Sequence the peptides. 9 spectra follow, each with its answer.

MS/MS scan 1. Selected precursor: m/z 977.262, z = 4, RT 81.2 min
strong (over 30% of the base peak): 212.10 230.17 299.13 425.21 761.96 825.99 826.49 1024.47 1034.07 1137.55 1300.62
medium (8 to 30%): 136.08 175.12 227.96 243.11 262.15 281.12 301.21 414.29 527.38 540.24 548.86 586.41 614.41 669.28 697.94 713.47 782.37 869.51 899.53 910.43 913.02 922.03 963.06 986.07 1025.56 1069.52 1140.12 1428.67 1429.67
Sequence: [+229.1629]-AILSVVQRPSIEQSSQNPNSLQYINQLEDYSR (prob. 99%)
PTMs: a TMT 6/10/11-plex tag on the N-terminus; Chemical formula: C166[13C]4H274N47[15N]O57; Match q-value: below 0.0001; Neutral mass: 3905.019 Da
Identified fragments: 136.08 imm. Y, 175.12 y1, 212.10 int NP, 230.17 cleaved tag, 243.11 int QN, 262.15 y2, 281.12 int PNS-H2O, 299.13 int PNS, 301.21 b1, 414.29 b2, 425.21 y3, 527.38 b3, 540.24 y4, 548.86 b8²⁺, 586.41 a4, 614.41 b4, 669.28 y5, 713.47 b5, 761.96 b12²⁺, 782.37 y6, 825.99 b13²⁺, 826.49 b13²⁺ M+1, 869.51 b14²⁺, 910.43 y7, 913.02 b15²⁺, 1024.47 y8, 1025.56 b17-NH3²⁺, 1034.07 b17²⁺, 1137.55 y9, 1300.62 y10, 1428.67 y11, 1429.67 y11 M+1

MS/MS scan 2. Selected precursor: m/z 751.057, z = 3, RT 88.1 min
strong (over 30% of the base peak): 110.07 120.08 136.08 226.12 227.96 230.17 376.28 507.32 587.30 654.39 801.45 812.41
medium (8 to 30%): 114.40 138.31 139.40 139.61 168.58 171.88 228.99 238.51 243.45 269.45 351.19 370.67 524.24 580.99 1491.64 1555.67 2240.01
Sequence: [+229.1629]-DGANPQFTYQVFFMK[+229.1629] (prob. 90%)
PTMs: a TMT 6/10/11-plex tag on the N-terminus and a TMT 6/10/11-plex tag on K15; Chemical formula: C100[13C]8H157N21[15N]2O27S; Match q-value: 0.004; Neutral mass: 2250.149 Da
Identified fragments: 120.08 imm. F, 136.08 imm. Y, 226.12 int PQ, 230.17 cleaved tag, 376.28 y1, 507.32 y2, 587.30 b4, 654.39 y3, 801.45 y4, 812.41 b6

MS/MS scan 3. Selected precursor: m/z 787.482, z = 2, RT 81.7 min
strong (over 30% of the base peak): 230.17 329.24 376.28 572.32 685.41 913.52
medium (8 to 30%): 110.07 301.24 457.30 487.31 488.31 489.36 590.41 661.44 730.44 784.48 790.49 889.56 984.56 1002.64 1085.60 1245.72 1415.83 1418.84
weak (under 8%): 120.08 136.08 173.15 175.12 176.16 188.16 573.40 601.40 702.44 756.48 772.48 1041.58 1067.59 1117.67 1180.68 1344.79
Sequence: [+229.1629]-VQDLVEATLK[+229.1629] (prob. 99%)
PTMs: a TMT 6/10/11-plex tag on the N-terminus and a TMT 6/10/11-plex tag on K10; Chemical formula: C65[13C]8H126N14[15N]2O21; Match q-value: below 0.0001; Neutral mass: 1572.949 Da
Identified fragments: 230.17 cleaved tag, 301.24 a1, 329.24 b1, 376.28 y1, 457.30 b2, 489.36 y2, 572.32 b3, 590.41 y3, 661.44 y4, 685.41 b4, 756.48 a5, 772.48 y5-H2O, 784.48 b5, 790.49 y5, 889.56 y6, 913.52 b6, 984.56 b7, 1002.64 y7, 1067.59 b8-H2O, 1085.60 b8, 1117.67 y8, 1180.68 b9-H2O, 1245.72 y9

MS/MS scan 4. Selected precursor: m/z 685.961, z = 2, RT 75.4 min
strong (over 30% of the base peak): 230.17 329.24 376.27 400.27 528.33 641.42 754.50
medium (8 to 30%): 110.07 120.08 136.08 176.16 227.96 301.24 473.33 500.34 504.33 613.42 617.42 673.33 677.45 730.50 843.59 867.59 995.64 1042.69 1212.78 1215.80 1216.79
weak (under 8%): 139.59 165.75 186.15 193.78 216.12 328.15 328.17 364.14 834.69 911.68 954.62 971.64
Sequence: [+229.1629]-VAQLLLQK[+229.1629] (prob. 99%)
PTMs: a TMT 6/10/11-plex tag on the N-terminus and a TMT 6/10/11-plex tag on K8; Chemical formula: C58[13C]8H117N13[15N]2O15; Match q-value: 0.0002; Neutral mass: 1369.907 Da
Identified fragments: 230.17 cleaved tag, 301.24 a1, 329.24 b1, 376.27 y1, 400.27 b2, 500.34 a3, 504.33 y2, 528.33 b3, 613.42 a4, 617.42 y3, 641.42 b4, 677.45 parent-NH3²⁺, 730.50 y4, 754.50 b5, 843.59 y5, 867.59 b6, 954.62 y6-NH3, 971.64 y6, 995.64 b7, 1042.69 y7

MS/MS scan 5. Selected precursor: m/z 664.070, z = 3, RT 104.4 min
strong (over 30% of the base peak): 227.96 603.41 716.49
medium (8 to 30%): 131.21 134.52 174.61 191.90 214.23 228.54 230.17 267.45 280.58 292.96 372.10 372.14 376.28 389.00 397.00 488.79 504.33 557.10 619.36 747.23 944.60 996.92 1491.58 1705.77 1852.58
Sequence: [+229.1629]-FLLLIDQLSVDQK[+229.1629] (prob. 99%)
PTMs: a TMT 6/10/11-plex tag on the N-terminus and a TMT 6/10/11-plex tag on K13; Chemical formula: C87[13C]8H158N18[15N]2O25; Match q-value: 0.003; Neutral mass: 1989.188 Da
Identified fragments: 230.17 cleaved tag, 376.28 y1, 504.33 y2, 603.41 b3, 619.36 y3, 716.49 b4, 944.60 b6

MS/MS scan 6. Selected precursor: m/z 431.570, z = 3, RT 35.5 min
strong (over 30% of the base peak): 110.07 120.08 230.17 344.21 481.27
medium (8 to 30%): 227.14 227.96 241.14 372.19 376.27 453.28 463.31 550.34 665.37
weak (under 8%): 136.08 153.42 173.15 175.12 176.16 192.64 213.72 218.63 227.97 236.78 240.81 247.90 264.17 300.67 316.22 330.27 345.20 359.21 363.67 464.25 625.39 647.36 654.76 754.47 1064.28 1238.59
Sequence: [+229.1629]-NHFDSSK[+229.1629] (prob. 99%)
PTMs: a TMT 6/10/11-plex tag on the N-terminus and a TMT 6/10/11-plex tag on K7; Chemical formula: C51[13C]8H91N13[15N]2O17; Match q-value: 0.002; Neutral mass: 1291.688 Da
Identified fragments: 110.07 imm. H, 120.08 imm. F, 230.17 cleaved tag, 241.14 b2²⁺, 316.22 a1, 344.21 b1, 363.67 b4-NH3²⁺, 372.19 b4²⁺, 376.27 y1, 453.28 a2, 463.31 y2, 464.25 b2-NH3, 481.27 b2, 550.34 y3, 647.36 y4-H2O, 665.37 y4

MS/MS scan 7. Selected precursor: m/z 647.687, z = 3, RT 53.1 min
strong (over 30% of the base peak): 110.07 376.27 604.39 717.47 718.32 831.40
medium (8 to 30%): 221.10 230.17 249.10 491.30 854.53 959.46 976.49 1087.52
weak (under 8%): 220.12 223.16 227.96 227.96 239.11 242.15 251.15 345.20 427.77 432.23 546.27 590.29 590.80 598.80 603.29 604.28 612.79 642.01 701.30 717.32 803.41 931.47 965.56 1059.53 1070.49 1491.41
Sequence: [+229.1629]-DSNGDIQQHLIDK[+229.1629] (prob. 99%)
PTMs: a TMT 6/10/11-plex tag on the N-terminus and a TMT 6/10/11-plex tag on K13; Chemical formula: C77[13C]8H139N21[15N]2O28; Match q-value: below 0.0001; Neutral mass: 1940.039 Da
Identified fragments: 110.07 imm. H, 223.16 int HL-CO, 230.17 cleaved tag, 242.15 int IQ, 251.15 int HL, 345.20 b1, 376.27 y1, 427.77 y5²⁺, 432.23 b2, 491.30 y2, 546.27 b3, 603.29 b4, 604.28 b9-NH3²⁺, 604.39 y3, 612.79 b9²⁺, 642.01 parent-NH3³⁺, 701.30 b5-NH3, 717.47 y4, 718.32 b5, 803.41 a6, 831.40 b6, 854.53 y5, 931.47 a7, 959.46 b7, 965.56 y6-NH3, 1059.53 a8, 1070.49 b8-NH3, 1087.52 b8

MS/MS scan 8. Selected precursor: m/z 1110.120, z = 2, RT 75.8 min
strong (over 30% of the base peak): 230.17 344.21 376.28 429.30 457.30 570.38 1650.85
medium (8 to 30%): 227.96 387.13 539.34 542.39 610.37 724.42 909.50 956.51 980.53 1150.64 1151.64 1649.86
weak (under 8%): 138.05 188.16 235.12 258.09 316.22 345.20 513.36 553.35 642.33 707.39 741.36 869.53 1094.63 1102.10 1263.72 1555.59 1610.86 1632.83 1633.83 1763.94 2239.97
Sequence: [+229.1629]-NLLPC[+57.0215]ELGLAGQNAYK[+229.1629] (prob. 99%)
PTMs: a TMT 6/10/11-plex tag on the N-terminus, carbamidomethylation on C5 and a TMT 6/10/11-plex tag on K16; Chemical formula: C93[13C]8H165N23[15N]2O28S; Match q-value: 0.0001; Neutral mass: 2218.225 Da
Identified fragments: 230.17 cleaved tag, 258.09 int PC[+57.0215], 316.22 a1, 344.21 b1, 376.28 y1, 387.13 int PC[+57.0215]E, 429.30 a2, 457.30 b2, 539.34 y2, 542.39 a3, 553.35 b3-NH3, 570.38 b3, 610.37 y3, 707.39 y4-NH3, 724.42 y4, 909.50 y6, 956.51 b6, 980.53 y7, 1150.64 y9, 1263.72 y10, 1632.83 y13-NH3, 1633.83 y13-NH3 M+1, 1649.86 y13

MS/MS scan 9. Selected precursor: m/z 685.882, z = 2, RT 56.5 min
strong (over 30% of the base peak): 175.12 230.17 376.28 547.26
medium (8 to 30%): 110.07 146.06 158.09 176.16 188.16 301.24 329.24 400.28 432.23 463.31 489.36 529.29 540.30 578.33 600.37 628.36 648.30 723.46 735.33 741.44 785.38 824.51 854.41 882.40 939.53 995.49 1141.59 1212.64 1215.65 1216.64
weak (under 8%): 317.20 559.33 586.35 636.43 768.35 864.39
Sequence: [+229.1629]-SDDTSFLK[+229.1629] (prob. 99%)
PTMs: a TMT 6/10/11-plex tag on the N-terminus and a TMT 6/10/11-plex tag on K8; Chemical formula: C55[13C]8H101N11[15N]2O20; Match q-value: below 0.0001; Neutral mass: 1369.749 Da
Identified fragments: 230.17 cleaved tag, 317.20 b1, 376.28 y1, 432.23 b2, 489.36 y2, 547.26 b3, 636.43 y3, 648.30 b4, 723.46 y4, 735.33 b5, 824.51 y5, 854.41 a6, 864.39 b6-H2O, 882.40 b6, 939.53 y6, 995.49 b7

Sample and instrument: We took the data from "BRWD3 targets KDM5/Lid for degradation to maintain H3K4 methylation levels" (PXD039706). The material is from Drosophila melanogaster. Recorded for this sample: material: embryos; time: 18-24 h after egg laying; extract: anti-HA immunoprecipitation; mixed conditions: BRWD3-HA IP and Oregon-R control IP, 3 replicates each. The peptides result from digestion with trypsin. Recorded with HCD fragmentation (instrument: Orbitrap Fusion).